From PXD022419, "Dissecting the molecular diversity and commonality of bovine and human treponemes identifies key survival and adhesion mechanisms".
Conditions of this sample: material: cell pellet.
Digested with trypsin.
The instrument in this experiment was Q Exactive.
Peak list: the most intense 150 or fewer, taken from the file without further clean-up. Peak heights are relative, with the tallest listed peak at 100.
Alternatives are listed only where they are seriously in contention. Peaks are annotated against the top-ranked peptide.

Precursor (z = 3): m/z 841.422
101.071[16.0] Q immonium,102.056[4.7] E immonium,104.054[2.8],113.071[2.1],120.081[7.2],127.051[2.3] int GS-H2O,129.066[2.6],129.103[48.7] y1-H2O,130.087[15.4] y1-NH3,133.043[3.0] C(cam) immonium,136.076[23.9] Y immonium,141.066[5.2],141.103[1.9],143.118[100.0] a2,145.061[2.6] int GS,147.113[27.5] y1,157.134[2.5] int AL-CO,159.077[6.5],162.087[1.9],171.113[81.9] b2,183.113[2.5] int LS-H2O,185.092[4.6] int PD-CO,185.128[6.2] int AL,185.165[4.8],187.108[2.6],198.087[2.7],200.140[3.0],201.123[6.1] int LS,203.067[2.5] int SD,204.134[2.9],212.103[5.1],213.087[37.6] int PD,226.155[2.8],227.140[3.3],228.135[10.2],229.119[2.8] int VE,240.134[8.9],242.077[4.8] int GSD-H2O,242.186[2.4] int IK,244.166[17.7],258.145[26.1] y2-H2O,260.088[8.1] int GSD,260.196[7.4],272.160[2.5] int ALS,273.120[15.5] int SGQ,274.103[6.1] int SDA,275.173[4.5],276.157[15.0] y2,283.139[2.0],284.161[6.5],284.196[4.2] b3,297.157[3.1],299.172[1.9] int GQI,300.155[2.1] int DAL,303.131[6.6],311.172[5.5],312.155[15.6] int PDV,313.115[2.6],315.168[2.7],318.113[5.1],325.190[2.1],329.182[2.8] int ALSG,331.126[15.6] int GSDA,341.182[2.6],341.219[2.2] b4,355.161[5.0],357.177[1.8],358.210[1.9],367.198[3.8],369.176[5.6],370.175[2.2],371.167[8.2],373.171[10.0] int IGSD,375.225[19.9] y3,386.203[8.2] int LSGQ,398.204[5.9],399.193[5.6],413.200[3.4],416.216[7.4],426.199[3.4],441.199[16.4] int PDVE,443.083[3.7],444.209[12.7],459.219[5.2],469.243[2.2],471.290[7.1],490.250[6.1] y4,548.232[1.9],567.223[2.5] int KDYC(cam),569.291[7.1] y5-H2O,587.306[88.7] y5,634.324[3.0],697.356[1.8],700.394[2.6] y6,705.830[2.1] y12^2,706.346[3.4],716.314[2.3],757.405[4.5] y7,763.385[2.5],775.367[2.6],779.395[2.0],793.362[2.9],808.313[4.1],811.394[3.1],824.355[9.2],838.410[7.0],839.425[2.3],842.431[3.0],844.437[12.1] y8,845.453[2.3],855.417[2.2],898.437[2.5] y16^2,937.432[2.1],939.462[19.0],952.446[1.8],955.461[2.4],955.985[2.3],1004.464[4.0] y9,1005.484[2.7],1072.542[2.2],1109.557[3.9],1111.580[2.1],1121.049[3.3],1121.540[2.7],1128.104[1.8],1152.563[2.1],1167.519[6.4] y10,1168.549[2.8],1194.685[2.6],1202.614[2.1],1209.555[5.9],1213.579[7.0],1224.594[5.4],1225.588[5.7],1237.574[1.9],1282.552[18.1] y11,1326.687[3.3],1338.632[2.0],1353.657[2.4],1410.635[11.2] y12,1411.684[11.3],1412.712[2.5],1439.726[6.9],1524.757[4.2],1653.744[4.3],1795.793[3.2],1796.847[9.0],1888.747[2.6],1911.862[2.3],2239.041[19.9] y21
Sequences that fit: {"AVIGSDALSGQIKDYC(cam)SGLPDVEK": "99%"}
Modifications: carbamidomethylation on C16
Calculated monoisotopic mass: 2521.2370 Da
Share of listed intensity explained: 64%
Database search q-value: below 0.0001
Protein: Thioredoxin family protein (FUT82_06380, A0A0B7GQA7)
Residues: 5-28
Measured neutral mass: 2521.244 Da
Order taken from the database: A1-V2, S5-L8, S9-I12